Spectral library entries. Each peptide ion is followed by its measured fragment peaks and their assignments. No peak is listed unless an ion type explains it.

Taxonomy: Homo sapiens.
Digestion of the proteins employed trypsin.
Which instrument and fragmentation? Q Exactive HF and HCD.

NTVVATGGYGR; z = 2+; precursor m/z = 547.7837
158.0928	7	y1-17
175.1187	14	y1
188.1028	26	a2
198.0870	39	b2-18
215.1143	6	y2-17
216.0978	44	b2
287.1713	6	a3
297.1552	31	b3-18
298.1403	5	b3-17
315.1660	20	b3
378.1786	6	y3-17
509.2458	21	y5
610.2933	33	y6
663.3165	7	y7-18
664.3082	6	y7-17
681.3310	73	y7
762.3846	6	y8-18
780.3997	100	y8
879.4681	36	y9
Certainty: secure, 99%